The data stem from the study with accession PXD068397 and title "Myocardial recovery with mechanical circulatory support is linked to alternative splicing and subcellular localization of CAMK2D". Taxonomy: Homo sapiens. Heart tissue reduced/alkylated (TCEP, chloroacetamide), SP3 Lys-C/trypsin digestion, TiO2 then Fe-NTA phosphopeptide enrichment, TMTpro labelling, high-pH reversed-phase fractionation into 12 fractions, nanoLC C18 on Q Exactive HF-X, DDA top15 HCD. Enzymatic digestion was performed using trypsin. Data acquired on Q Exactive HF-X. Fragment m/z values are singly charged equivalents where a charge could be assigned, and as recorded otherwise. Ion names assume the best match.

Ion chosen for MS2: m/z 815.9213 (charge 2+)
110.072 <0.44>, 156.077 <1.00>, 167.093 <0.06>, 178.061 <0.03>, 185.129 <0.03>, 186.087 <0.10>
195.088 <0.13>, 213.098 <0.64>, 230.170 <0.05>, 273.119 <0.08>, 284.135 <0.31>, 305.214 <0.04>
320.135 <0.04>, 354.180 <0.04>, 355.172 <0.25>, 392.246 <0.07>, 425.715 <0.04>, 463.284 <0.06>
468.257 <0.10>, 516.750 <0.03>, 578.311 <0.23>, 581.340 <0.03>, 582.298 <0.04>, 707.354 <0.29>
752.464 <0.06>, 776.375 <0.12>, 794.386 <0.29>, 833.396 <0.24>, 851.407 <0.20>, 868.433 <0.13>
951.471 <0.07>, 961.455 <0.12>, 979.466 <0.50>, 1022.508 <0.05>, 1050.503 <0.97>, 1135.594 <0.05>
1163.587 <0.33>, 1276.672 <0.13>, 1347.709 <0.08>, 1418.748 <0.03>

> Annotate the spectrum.
156.08  y1
213.10  y2
284.14  y3
355.17  y4
468.26  y5
581.34  y6
392.25  b1
463.28  b2
578.31  b3
707.35  b4
794.39  b5
851.41  b6
979.47  b7
1050.50  b8
1163.59  b9
1276.67  b10
1347.71  b11
1418.75  b12
195.09  y2-H2O
776.38  b5-H2O
833.40  b6-H2O
961.46  b7-H2O
951.47  a7
1022.51  a8
1135.59  a9
185.13  int. AL
186.09  int. GQ
273.12  int. SGQ
110.07  imm(H)
305.21  whole tag

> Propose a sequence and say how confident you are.
#1 (tmtpro)-SADESGQALLAAGH (confidence 99%)

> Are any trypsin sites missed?
No missed cleavages.

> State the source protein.
Spectrin alpha chain, non-erythrocytic 1 (SPTAN1, Q13813), residues 419 to 432.

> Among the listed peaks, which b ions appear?
b1, b2, b3, b4, b5, b6, b7, b8, b9, b10, b11 and b12.